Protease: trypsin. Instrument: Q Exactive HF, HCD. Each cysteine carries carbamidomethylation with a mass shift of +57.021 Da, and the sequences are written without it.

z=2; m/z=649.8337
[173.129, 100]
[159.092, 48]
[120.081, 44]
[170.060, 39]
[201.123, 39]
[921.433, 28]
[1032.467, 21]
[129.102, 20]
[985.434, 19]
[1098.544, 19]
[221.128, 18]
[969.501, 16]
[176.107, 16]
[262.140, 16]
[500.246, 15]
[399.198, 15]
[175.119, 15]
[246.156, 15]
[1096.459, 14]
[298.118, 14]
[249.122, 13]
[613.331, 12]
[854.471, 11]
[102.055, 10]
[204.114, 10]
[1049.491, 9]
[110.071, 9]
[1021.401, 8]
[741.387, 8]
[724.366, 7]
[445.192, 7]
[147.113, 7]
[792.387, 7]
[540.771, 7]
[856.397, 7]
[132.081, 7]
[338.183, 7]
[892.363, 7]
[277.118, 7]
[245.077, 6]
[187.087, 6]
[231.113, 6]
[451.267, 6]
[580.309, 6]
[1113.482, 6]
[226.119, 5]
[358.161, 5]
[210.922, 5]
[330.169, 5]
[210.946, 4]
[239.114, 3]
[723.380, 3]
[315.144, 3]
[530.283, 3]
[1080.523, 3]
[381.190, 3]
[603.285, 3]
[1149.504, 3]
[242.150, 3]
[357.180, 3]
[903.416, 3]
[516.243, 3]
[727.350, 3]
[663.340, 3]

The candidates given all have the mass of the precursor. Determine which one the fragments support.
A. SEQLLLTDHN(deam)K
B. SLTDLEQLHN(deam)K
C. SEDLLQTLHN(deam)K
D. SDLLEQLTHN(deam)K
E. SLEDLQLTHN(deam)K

(E)

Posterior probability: 99%
Labelled peaks: 102.06 (imm. E), 110.07 (imm. H), 129.10 (y_1-H2O+), 147.11 (y_1+), 173.13 (a_2+), 201.12 (b_2+), 262.14 (y_2+), 330.17 (b_3+), 357.18 (DLQ internal), 358.16 (LED internal), 381.19 (y_3-H2O+), 399.20 (y_3+), 445.19 (b_4+), 500.25 (y_4+), 540.77 (y_9-H2O++), 613.33 (y_5+), 723.38 (y_6-H2O+), 724.37 (y_6-NH3+), 741.39 (y_6+), 854.47 (y_7+), 969.50 (y_8+), 1080.52 (y_9-H2O+), 1098.54 (y_9+)